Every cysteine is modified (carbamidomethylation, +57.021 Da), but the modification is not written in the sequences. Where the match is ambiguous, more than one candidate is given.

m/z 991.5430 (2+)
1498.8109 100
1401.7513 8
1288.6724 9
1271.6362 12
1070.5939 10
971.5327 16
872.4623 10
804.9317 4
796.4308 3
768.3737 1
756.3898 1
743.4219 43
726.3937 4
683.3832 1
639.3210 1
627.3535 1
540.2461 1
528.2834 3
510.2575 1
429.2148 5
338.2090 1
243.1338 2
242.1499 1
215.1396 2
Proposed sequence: EILQPLW[Dioxidation]VVEPPNFLR, 90%
Modified residues: dioxidation on W7; Bond coverage: 8 of 15; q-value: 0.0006; Source protein: Putative transmembrane protein (BN1205_083770, B9QE60); Protein positions: 57-72; Taxon: Toxoplasma gondii; Measured neutral mass: 1981.071 Da
Fragment annotation: 215.1396 a2; 242.1499 int. LQ; 243.1338 b2; 338.2090 b3-H2O; 429.2148 int. PLW[Dioxidation]; 528.2834 int. PLW[Dioxidation]V; 627.3535 int. PLW[Dioxidation]VV; 726.3937 y6-NH3; 743.4219 y6; 756.3898 int. PLW[Dioxidation]VVE; 804.9317 y13-H2O^2+; 872.4623 y7; 971.5327 y8; 1070.5939 y9; 1271.6362 y10-NH3; 1288.6724 y10; 1401.7513 y11; 1498.8109 y12

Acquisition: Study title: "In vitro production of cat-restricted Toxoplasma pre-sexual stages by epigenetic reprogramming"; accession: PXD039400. The study covers Homo sapiens and Toxoplasma gondii RH. Conditions of this sample: strain: RH AP2XII-1 mAID / AP2XI-2 mAID; material: infected human foreskin fibroblast cells; genotype: AP2XII-1 and AP2XI-2 conditional double knockdown (auxin-inducible degron); treatment: indole-3-acetic acid (AP2 depletion); time: 48 h; medium: DMEM with 10% fetal bovine serum. Proteolysis was carried out with trypsin. Instrument | Q Exactive HF.